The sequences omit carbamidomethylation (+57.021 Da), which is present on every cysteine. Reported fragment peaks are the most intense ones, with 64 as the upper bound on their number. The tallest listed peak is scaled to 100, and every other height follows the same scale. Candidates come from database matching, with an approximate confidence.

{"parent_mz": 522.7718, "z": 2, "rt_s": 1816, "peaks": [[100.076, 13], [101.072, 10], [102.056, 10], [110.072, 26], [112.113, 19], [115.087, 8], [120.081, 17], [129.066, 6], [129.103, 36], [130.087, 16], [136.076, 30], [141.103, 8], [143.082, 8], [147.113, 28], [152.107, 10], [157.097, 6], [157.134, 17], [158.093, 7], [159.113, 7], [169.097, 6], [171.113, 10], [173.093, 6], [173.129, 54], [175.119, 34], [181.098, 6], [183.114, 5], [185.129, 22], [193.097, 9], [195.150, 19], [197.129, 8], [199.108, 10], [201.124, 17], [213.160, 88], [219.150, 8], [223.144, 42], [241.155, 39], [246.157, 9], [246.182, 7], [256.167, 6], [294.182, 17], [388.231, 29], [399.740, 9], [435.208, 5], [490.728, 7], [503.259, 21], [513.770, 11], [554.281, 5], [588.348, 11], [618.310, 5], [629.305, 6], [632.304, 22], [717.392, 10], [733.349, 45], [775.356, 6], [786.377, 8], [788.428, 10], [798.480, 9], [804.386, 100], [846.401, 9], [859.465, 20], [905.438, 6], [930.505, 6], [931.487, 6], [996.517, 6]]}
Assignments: y1 +R (175.119), y2 +A (246.157), y4 +AA (388.231), y5 +D (503.259), y6 +E (632.304), y7 +T (733.349), y8 +A (804.386), y9 +T (905.438), b2 +(+26)-LT (241.155), y1-NH3 (158.093), y8-H2O (786.377), b2-H2O (223.144), b3-H2O (294.182), a1 (112.113), a2 (213.160), parent-H2O^2 (513.770), AA-CO internal (115.087), AA internal (143.082), TA internal (173.093), E immonium (102.056)
Proposed sequence: (+26)-LTATEDAAAR, more likely than not
Measured neutral mass: 1043.529 Da

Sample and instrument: Protease for the digest: trypsin. Run on Q Exactive, fragmented with HCD.